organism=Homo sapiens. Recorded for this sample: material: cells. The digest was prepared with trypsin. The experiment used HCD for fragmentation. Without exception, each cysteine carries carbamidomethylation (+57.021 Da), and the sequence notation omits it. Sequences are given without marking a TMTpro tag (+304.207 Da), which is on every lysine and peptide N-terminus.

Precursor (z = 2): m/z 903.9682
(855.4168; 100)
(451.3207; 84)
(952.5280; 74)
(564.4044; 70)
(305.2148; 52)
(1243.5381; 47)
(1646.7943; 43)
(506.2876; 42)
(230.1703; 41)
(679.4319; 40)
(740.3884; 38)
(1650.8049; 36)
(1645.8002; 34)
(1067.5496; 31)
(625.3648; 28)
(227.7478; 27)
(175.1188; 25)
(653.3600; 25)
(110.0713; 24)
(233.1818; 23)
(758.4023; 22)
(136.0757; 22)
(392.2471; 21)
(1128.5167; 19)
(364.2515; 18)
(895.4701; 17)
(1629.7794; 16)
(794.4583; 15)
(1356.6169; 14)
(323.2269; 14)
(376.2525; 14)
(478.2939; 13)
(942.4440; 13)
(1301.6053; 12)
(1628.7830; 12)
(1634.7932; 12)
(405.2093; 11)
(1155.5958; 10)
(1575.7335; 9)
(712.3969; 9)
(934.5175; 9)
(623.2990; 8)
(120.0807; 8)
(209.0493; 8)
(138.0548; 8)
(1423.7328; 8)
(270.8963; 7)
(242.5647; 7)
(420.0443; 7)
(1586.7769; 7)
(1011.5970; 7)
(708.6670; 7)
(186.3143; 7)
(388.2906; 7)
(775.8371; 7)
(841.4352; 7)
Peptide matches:
1. SNFSN(deam)SADDIK [99%]
Modified residues: deamidation on N5
Monoisotopic mass: 1805.9293 Da
Precursor mass error: -4.1 ppm
Cleavages seen: 10 of 10
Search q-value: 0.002
Stretches of unproven order: none
Marked peaks: 120.08 imm F, 305.21 whole tag, 364.25 a1, 392.25 b1, 451.32 y1, 478.29 a2, 506.29 b2, 564.40 y2, 625.36 a3, 653.36 b3, 679.43 y3, 712.40 a4, 740.39 b4, 794.46 y4, 855.42 b5, 895.47 precursor-17(2+), 934.52 y6-18, 942.44 b6, 952.53 y6, 1067.55 y7, 1128.52 b8, 1243.54 b9, 1356.62 b10